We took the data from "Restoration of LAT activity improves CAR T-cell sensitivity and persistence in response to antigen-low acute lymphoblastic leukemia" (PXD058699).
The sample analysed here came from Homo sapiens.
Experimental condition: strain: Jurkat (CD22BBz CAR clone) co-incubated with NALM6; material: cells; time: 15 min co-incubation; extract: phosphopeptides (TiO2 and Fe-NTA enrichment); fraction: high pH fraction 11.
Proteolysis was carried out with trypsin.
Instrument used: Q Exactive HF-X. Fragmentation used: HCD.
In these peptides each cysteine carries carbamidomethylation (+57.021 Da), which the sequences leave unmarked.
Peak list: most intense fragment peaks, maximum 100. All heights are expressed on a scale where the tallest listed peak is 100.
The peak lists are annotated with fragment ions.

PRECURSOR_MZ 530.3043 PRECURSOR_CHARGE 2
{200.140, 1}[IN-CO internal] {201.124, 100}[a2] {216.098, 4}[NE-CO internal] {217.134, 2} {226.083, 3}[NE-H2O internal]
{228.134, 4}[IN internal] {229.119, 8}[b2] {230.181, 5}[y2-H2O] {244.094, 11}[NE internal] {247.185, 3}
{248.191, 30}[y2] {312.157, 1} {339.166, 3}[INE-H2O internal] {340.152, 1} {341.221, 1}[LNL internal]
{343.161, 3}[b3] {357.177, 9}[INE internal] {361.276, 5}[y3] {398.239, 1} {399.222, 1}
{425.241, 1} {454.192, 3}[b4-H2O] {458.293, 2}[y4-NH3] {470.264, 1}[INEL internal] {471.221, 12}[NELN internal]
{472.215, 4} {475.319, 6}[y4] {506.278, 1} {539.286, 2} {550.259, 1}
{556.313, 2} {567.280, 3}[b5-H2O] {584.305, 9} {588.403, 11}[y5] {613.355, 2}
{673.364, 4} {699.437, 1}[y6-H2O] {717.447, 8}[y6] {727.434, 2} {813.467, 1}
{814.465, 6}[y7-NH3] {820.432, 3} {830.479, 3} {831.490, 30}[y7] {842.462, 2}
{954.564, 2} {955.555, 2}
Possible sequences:
1. DINELNLPK[+4.0251], probability 99%
Calculated mass: 1058.5910 Da
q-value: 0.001
Taxon: Homo sapiens
Precursor neutral mass: 1058.594 Da
Residues the ladder does not order: D1-I2, P8-K9